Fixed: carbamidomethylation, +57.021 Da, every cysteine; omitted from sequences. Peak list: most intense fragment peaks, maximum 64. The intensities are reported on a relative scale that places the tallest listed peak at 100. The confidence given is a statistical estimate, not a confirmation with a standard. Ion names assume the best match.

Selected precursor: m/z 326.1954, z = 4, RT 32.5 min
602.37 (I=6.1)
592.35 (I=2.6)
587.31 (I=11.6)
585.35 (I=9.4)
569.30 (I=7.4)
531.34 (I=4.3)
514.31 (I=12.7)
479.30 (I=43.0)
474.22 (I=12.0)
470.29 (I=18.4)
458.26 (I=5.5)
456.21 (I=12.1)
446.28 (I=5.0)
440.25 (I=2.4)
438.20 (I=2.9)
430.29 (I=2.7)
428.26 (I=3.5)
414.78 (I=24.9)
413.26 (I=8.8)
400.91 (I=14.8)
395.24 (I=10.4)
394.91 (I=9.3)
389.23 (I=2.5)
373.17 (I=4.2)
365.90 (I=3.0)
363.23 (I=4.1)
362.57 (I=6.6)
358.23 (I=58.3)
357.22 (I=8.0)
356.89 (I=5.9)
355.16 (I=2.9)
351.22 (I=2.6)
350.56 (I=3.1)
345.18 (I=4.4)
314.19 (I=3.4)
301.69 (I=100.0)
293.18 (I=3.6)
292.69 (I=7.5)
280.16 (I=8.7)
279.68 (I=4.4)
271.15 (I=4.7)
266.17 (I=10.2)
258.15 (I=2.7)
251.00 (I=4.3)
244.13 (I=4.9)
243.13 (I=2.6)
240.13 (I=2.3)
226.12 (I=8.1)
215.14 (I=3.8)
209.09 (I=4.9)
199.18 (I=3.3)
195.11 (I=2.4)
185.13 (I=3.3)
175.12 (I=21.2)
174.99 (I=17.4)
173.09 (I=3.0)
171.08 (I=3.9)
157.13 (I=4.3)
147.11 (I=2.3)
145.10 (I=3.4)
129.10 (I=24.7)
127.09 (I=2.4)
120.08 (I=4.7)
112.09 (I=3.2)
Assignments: 175.12 [y1], 430.29 [y3], 531.34 [y4], 266.17 [y4^2], 602.37 [y5], 301.69 [y5^2], 358.23 [y6^2], 414.78 [y7^2], 479.30 [y8^2], 362.57 [y9^3], 400.91 [y10^3], 345.18 [b3], 173.09 [b3^2], 474.22 [b4], 587.31 [b5], 314.19 [y2-NH3], 413.26 [y3-NH3], 514.31 [y4-NH3], 585.35 [y5-NH3], 292.69 [y5-H2O^2], 293.18 [y5-NH3^2], 470.29 [y8-H2O^2], 592.35 [y10-NH3^2], 456.21 [b4-H2O], 569.30 [b5-H2O], 157.13 [internal IA-CO], 185.13 [internal IA], 215.14 [internal EL-CO], 240.13 [internal KE-H2O], 243.13 [internal EL], 244.13 [internal DK], 258.15 [internal KE], 355.16 [internal DKE-H2O], 357.22 [internal TVR], 373.17 [internal DKE], 428.26 [internal ATVR], 112.09 [R-NH3 immonium]
ID: TDKELIATVRR
P(correct): 0.99
Alternatives: none
PTMs: none
Theoretical neutral mass: 1300.7463 Da
Intensity explained: 74%
Bonds covered: 9 of 10
Protein match: Flotillin-2 (FLOT2, Q14254)
Protein positions: 278-288
Species: Homo sapiens
Observed mass: 1300.752 Da
Order taken from the database: V9-R10

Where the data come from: Species of origin: Homo sapiens. Protein digestion was performed with trypsin. Ion dissociation was performed by HCD.